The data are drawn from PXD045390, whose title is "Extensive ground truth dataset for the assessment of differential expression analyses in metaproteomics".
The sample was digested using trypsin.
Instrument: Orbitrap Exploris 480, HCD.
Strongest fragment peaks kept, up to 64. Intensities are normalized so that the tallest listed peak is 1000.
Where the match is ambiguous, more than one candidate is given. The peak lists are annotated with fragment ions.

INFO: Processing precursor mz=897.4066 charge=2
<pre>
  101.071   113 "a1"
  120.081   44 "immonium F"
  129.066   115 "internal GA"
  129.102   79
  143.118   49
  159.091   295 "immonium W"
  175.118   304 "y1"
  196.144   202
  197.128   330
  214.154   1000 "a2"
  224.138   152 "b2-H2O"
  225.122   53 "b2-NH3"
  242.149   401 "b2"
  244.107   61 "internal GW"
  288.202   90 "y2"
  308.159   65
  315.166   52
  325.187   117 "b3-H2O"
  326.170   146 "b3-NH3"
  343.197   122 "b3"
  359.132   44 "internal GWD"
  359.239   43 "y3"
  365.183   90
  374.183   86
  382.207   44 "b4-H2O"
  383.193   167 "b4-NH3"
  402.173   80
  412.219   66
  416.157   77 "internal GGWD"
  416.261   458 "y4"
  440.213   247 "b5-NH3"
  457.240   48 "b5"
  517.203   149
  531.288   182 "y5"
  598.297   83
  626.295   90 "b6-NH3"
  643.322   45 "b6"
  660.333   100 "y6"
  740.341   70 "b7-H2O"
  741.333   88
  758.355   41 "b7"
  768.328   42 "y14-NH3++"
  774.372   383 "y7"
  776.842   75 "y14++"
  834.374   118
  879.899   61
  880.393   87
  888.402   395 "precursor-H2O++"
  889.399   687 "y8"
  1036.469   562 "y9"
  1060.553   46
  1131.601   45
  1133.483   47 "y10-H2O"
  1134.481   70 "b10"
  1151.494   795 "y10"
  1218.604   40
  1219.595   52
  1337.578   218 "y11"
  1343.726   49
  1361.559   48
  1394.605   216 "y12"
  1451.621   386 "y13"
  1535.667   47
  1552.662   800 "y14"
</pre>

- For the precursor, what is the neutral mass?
  Take the m/z, subtract 1.00728, multiply what remains by 2, and you get 1792.799 Da.

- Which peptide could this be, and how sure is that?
  1) QITGGWDFDNEDGAIR 99%

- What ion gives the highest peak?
  Peak at m/z 214.154, assigned a2: the first 2 residues (QI), charge 1+, minus CO.

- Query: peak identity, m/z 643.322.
  The peak at m/z 643.322 is the ion b6, which here means the first 6 residues (QITGGW), charge 1+.

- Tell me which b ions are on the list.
  b2, b3, b5, b6, b7 and b10.